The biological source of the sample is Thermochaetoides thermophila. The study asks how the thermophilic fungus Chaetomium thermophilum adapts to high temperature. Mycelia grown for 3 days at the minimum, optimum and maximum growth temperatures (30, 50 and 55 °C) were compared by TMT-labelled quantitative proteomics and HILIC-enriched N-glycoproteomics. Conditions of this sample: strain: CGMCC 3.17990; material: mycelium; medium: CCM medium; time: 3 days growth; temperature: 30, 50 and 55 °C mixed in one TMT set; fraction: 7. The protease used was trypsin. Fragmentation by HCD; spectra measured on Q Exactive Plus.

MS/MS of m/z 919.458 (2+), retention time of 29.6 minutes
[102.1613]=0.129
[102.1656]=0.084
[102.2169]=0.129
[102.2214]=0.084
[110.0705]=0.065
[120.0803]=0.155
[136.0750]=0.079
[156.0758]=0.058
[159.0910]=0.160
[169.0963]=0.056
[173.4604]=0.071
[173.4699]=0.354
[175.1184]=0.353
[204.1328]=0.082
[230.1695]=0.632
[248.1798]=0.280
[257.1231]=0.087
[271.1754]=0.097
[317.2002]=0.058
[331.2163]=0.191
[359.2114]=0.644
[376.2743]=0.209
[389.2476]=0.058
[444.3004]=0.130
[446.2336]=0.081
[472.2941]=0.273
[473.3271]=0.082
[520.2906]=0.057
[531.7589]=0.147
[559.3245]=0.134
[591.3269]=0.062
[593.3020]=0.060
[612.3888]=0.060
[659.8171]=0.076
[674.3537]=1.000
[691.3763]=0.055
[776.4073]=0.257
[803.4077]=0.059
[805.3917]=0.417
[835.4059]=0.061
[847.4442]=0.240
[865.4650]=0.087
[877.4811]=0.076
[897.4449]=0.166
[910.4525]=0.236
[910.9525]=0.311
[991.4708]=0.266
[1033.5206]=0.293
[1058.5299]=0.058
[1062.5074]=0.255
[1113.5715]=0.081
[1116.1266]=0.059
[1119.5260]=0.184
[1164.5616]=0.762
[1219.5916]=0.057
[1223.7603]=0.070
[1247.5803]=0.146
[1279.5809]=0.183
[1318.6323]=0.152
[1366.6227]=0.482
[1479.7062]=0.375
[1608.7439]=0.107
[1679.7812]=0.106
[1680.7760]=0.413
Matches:
* (tmt)-EISDMWAGQAMTLR (confidence 0.99)
Modifications: a TMT 6/10/11-plex tag on the N-terminus
Formula: C76[13C]4H129N20[15N]O24S2
Calculated monoisotopic mass: 1836.9065 Da
Intensity explained: 69%
Backbone bonds with an ion: 12 of 13
From protein: Spermidine synthase-like protein (CTHT_0062570, G0SE62)
Peaks accounted for:
[102.1613]=0.129 = n/a
[102.1656]=0.084 = n/a
[102.2169]=0.129 = n/a
[102.2214]=0.084 = n/a
[110.0705]=0.065 = n/a
[120.0803]=0.155 = n/a
[136.0750]=0.079 = n/a
[156.0758]=0.058 = n/a
[159.0910]=0.160 = imm(W)
[169.0963]=0.056 = n/a
[173.4604]=0.071 = n/a
[173.4699]=0.354 = n/a
[175.1184]=0.353 = y1
[204.1328]=0.082 = n/a
[230.1695]=0.632 = whole tag
[248.1798]=0.280 = n/a
[257.1231]=0.087 = int AGQ
[271.1754]=0.097 = y2-17
[317.2002]=0.058 = n/a
[331.2163]=0.191 = a1
[359.2114]=0.644 = b1
[376.2743]=0.209 = n/a
[389.2476]=0.058 = y3
[444.3004]=0.130 = a2
[446.2336]=0.081 = n/a
[472.2941]=0.273 = b2
[473.3271]=0.082 = n/a
[520.2906]=0.057 = y4
[531.7589]=0.147 = n/a
[559.3245]=0.134 = b3
[591.3269]=0.062 = y5
[593.3020]=0.060 = n/a
[612.3888]=0.060 = n/a
[659.8171]=0.076 = n/a
[674.3537]=1.000 = b4
[691.3763]=0.055 = n/a
[776.4073]=0.257 = y7
[803.4077]=0.059 = n/a
[805.3917]=0.417 = b5
[835.4059]=0.061 = n/a
[847.4442]=0.240 = y8
[865.4650]=0.087 = n/a
[877.4811]=0.076 = n/a
[897.4449]=0.166 = n/a
[910.4525]=0.236 = parent-18^2
[910.9525]=0.311 = parent-17^2
[991.4708]=0.266 = b6
[1033.5206]=0.293 = y9
[1058.5299]=0.058 = n/a
[1062.5074]=0.255 = b7
[1113.5715]=0.081 = n/a
[1116.1266]=0.059 = n/a
[1119.5260]=0.184 = b8
[1164.5616]=0.762 = y10
[1219.5916]=0.057 = a9
[1223.7603]=0.070 = n/a
[1247.5803]=0.146 = b9
[1279.5809]=0.183 = y11
[1318.6323]=0.152 = b10
[1366.6227]=0.482 = y12
[1479.7062]=0.375 = y13
[1608.7439]=0.107 = n/a
[1679.7812]=0.106 = n/a
[1680.7760]=0.413 = n/a